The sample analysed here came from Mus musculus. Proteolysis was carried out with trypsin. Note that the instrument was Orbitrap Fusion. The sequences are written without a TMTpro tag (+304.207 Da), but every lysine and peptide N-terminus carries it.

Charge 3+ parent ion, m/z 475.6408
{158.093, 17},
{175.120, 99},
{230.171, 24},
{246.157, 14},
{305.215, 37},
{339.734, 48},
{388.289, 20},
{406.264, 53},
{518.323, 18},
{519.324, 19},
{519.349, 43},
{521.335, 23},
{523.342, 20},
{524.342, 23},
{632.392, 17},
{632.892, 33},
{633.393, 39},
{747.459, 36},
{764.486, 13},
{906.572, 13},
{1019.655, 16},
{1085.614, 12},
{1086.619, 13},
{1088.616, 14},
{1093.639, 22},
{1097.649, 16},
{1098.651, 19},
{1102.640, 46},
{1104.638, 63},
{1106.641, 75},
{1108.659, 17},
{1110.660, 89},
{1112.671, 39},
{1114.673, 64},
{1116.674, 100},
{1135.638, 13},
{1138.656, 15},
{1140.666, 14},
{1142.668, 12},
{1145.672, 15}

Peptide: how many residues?
Residue count: 7.

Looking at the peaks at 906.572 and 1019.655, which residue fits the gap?
Gap: 113.083 | Match: leucine or isoleucine (L/I) | Residue mass: 113.084

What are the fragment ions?
y1+ +R = 175.120 | y2+ +A = 246.157 | y3++ +K = 339.734 | y5+ +ID = 906.572 | y6+ +L = 1019.655 | b1+ +T = 406.264 | b2+ +L = 519.349 | b4+ +ID = 747.459 | y1-NH3+ = 158.093 | intact tag = 305.215

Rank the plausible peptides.
TLIDKAR
Posterior probability: 0.99
Next best: none

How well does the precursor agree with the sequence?
The computed m/z is 475.6409; the error is therefore -0.2 ppm.

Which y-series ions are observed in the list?
y1, y2, y3, y5 and y6.

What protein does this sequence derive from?
Proteasome subunit alpha type-5 (Psma5, Q9Z2U1), residues 87 to 93.